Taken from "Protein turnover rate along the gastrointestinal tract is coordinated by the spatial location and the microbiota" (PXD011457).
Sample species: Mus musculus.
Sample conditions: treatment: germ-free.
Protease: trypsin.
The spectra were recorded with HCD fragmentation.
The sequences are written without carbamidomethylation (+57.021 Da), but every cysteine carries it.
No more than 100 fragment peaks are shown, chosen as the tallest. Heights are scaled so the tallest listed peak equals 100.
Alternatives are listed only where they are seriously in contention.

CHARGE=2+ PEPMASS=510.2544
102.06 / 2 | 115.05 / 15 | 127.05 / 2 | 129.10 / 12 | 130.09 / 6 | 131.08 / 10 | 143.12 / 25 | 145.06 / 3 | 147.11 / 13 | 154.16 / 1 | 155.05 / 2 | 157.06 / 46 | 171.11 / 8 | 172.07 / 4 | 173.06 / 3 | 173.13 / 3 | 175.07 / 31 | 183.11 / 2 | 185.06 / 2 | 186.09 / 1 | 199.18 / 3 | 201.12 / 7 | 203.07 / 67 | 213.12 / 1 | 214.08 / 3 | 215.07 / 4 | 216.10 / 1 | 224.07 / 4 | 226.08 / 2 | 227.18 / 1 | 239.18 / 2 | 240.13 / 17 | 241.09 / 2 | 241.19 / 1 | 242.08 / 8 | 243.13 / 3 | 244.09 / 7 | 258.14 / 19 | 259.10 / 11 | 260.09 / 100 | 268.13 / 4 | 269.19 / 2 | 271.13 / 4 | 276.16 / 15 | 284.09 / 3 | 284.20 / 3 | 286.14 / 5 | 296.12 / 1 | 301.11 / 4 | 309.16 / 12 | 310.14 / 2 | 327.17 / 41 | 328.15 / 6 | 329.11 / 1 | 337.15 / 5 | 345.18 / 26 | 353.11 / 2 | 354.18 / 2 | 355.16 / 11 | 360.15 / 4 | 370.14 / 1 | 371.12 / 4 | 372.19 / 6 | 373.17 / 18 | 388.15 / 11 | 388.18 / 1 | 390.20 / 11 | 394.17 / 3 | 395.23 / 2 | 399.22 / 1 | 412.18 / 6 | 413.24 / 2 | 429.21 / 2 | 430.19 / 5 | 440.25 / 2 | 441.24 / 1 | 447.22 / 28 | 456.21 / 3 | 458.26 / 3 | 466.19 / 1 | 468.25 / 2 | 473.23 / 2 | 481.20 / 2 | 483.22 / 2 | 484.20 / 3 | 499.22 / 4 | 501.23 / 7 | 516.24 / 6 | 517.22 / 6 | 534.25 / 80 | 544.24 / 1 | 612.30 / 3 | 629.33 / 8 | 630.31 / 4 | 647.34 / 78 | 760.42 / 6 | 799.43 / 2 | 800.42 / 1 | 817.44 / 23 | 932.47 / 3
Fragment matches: 147.11: y1 +K, 276.16: y2 +E, 390.20: y3 +N, 447.22: y4 +G, 534.25: y5 +S, 647.34: y6 +L, 760.42: y7 +L, 817.44: y8 +G, 932.47: y9 +D, 203.07: b2 +SD, 260.09: b3 +G, 373.17: b4 +L, 630.31: b7 +LSG, 129.10: y1-H2O, 130.09: y1-NH3, 258.14: y2-H2O, 372.19: y3-H2O, 429.21: y4-H2O, 430.19: y4-NH3, 516.24: y5-H2O, 517.22: y5-NH3, 629.33: y6-H2O, 799.43: y8-H2O, 800.42: y8-NH3, 185.06: b2-H2O, 242.08: b3-H2O, 355.16: b4-H2O, 468.25: b5-H2O, 612.30: b7-H2O, 175.07: a2, 345.18: a4, 127.05: SG-H2O internal, 143.12: GL-CO internal, 145.06: SG internal, 171.11: GL internal, 172.07: GN internal, 173.06: DG internal, 173.13: LS-CO internal, 183.11: LS-H2O internal, 199.18: LL-CO internal, 201.12: LS internal, 216.10: NE-CO internal, 226.08: NE-H2O internal, 227.18: LL internal, 241.09: SGN-H2O internal, 244.09: NE internal, 259.10: SGN internal, 284.20: GLL internal, 286.14: DGL internal, 301.11: GNE internal, 388.15: SGNE internal, 399.22: DGLL internal, 102.06: imm(E)
Likeliest peptide: SDGLLSGNEK (near certain)
Modified residues: none
Elemental formula: C41H70N12O18
Monoisotopic mass: 1018.4931 Da
Error: +1.1 ppm
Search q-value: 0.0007
Protein's organism: Mus musculus
Cleavage: one end was not made by the enzyme